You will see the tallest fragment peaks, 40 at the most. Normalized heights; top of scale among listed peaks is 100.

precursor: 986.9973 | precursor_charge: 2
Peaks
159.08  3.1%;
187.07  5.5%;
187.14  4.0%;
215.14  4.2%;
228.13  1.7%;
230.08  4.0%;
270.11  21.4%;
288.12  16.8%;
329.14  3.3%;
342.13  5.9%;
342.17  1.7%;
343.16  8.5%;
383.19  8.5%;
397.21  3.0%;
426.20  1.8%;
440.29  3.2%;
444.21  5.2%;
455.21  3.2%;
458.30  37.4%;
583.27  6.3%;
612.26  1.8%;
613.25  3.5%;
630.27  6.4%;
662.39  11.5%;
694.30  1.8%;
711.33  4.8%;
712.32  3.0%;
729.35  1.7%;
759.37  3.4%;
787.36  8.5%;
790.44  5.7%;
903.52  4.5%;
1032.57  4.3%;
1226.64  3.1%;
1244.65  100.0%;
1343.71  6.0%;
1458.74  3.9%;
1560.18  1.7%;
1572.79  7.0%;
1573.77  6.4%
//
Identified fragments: 159.08 = a2, 187.07 = b2, 187.14 = TL-CO internal, 215.14 = TL internal, 228.13 = LN internal, 230.08 = ND internal, 270.11 = b3-H2O, 288.12 = b3, 329.14 = NDV internal, 342.13 = PDE internal, 343.16 = LND internal, 383.19 = b4-H2O, 426.20 = NDVP internal, 440.29 = y4-H2O, 444.21 = TLND internal, 455.21 = PDEI internal, 458.30 = y4, 583.27 = PDEIQ internal, 612.26 = b6-H2O, 613.25 = b6-NH3, 630.27 = b6, 662.39 = y6, 711.33 = b7-H2O, 712.32 = b7-NH3, 729.35 = b7, 790.44 = y7, 903.52 = y8, 1032.57 = y9, 1226.64 = y11-H2O, 1244.65 = y11, 1343.71 = y12, 1458.74 = y13, 1572.79 = y14
Sequence: DATLNDVPDEIQGFPTIK
Assignment confidence: 0.99
Chemical formula: C87H137N21O31; Calculated monoisotopic mass: 1971.9789 Da; Error: +0.6 ppm; Backbone bonds with an ion: 11 of 17; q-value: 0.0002; Observed mass: 1971.980 Da; Peptide ends: one end was not made by the enzyme; Residues the ladder does not order: D1-A2, P8-D9, G13-F14, P15-K18

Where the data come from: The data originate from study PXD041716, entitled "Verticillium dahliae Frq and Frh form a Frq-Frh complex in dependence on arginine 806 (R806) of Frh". The sample is from Verticillium dahliae JR2. Experimental condition: strain: JR2; material: mycelium; medium: simulated xylem medium; time: 2 days; extract: GFP pull-down eluate. Peptides were produced with trypsin as the protease. Acquisition was done on Q Exactive HF. Multiply charged fragments may be listed at their singly charged m/z, since the data were charge-deconvoluted.